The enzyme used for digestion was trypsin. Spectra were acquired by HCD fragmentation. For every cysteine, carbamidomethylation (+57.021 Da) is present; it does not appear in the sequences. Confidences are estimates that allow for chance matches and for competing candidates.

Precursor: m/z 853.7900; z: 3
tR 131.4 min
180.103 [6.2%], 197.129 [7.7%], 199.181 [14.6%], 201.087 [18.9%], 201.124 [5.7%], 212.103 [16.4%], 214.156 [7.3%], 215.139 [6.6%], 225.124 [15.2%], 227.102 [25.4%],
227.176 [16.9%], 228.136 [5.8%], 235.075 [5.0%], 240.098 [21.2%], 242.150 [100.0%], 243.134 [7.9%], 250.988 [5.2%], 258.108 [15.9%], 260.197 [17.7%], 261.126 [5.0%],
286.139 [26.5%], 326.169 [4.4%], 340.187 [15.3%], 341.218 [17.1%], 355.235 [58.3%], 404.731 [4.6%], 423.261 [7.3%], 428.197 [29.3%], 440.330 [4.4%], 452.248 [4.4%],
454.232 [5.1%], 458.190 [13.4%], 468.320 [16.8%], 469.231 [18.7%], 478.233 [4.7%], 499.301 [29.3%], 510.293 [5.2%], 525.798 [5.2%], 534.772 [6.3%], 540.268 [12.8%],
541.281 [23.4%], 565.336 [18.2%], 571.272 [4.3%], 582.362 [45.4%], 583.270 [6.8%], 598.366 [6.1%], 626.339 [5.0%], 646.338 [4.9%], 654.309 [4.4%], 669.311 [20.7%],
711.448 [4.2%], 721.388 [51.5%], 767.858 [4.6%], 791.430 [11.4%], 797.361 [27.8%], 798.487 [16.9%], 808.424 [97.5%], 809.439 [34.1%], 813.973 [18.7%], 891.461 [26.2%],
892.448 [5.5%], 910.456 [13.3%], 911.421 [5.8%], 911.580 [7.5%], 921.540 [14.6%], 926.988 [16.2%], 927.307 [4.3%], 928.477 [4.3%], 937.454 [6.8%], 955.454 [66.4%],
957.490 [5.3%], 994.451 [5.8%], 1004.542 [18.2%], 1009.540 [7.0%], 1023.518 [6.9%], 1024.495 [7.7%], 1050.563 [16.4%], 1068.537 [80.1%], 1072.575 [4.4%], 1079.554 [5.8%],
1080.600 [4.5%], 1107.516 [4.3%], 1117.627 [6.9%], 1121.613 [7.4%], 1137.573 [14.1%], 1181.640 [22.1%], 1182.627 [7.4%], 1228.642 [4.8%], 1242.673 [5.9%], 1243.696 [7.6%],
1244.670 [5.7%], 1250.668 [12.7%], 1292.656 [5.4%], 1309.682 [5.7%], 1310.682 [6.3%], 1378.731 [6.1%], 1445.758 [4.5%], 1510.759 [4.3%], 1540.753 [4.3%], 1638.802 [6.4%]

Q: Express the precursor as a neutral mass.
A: 2558.348 Da, which is the difference m/z − 1.00728 multiplied by 3.

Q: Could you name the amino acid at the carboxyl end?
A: K (lysine).

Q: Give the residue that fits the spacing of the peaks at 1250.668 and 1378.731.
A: Here the gap is 128.063, a match for glutamine (Q) with its residue mass of 128.059.

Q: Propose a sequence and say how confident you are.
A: LQLLNPEIEAEQILM(ox)SPNSYIK
Match probability: 0.90

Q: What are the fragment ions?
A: int(LL-CO) at 199.18 | int(EA) at 201.09 | int(NP) at 212.10 | a(2) at 214.16 | int(EI-CO) at 215.14 | b(2)-NH3 at 225.12 | int(PE) at 227.10 | int(LL) at 227.18 | int(LN) at 228.14 | int(M(ox)S) at 235.08 | int(EQ-H2O) at 240.10 | b(2) at 242.15 | int(EI) at 243.13 | int(EQ) at 258.11 | y(2) at 260.20 | int(LM(ox)) at 261.13 | int(PEI) at 340.19 | int(LLN) at 341.22 | b(3) at 355.24 | y(3) at 423.26 | int(LNPE) at 454.23 | int(EAEQ) at 458.19 | b(4) at 468.32 | y(8)-H2O++ at 469.23 | y(8)++ at 478.23 | y(4) at 510.29 | y(9)++ at 534.77 | int(PEIEA) at 540.27 | b(5)-NH3 at 565.34 | b(5) at 582.36 | y(11)-H2O++ at 646.34 | int(PEIEAE) at 669.31 | y(6) at 721.39 | b(7)-NH3 at 791.43 | y(7) at 808.42 | y(8)-CH4SO at 891.46 | b(8) at 921.54 | y(8)-H2O at 937.45 | y(8) at 955.45 | y(9)-CH4SO at 1004.54 | y(9) at 1068.54 | y(10)-CH4SO at 1117.63 | b(10) at 1121.61 | b(11) at 1250.67 | y(11)-NH3 at 1292.66 | y(11) at 1309.68 | y(11) isotope at 1310.68 | b(12) at 1378.73 | y(13)-CH4SO at 1445.76 | y(14) at 1638.80